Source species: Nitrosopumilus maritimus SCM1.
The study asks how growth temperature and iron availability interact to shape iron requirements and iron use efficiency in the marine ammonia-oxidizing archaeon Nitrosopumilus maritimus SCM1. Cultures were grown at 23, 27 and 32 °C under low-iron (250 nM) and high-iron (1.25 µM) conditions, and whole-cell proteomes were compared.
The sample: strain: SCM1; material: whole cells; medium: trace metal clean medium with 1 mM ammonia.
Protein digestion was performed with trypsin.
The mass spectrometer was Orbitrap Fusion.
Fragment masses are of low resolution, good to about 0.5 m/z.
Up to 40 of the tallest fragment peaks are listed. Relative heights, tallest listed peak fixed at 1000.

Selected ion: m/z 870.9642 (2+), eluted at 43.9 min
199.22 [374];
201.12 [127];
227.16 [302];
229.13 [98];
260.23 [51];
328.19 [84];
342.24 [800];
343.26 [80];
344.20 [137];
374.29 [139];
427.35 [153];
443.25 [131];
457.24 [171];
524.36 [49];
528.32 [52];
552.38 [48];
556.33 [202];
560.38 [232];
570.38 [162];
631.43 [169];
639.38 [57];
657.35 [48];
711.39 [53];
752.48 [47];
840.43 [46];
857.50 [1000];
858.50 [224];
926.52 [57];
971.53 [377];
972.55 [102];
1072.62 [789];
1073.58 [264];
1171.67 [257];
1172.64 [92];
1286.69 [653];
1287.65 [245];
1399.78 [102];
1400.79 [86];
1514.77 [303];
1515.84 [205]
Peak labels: y2+ +LK at 260.23, y3+ +N at 374.29, y4+ +W at 560.38, y5+ +A at 631.43, y7+ +PE at 857.50, y8+ +N at 971.53, y9+ +T at 1072.62, y10+ +V at 1171.67, y11+ +D at 1286.69, y12+ +I at 1399.78, y13+ +D at 1514.77, b2+ +IL at 227.16, b3+ +D at 342.24, b5+ +ID at 570.38, y7-NH3+ at 840.43, b5-H2O+ at 552.38, b7-H2O+ at 752.48, a2+ at 199.22, a4+ at 427.35, y7+ isotope at 858.50, y8+ isotope at 972.55, y9+ isotope at 1073.58, y10+ isotope at 1172.64, y11+ isotope at 1287.65, y12+ isotope at 1400.79, y13+ isotope at 1515.84
Assignment: ILDIDVTNPEAWNLK
How sure: confident
Mods: none
Theoretical neutral mass: 1739.9094 Da
Precursor mass error: +2.6 ppm
Explained intensity: 84%
Cleavages seen: 11 of 14
Protein match: Tetratricopeptide TPR_2 repeat protein (Nmar_0681, A9A488)
Position in protein: 96-110
Measured neutral mass: 1739.914 Da
Order not fixed by the main ion series: P9-E10, L14-K15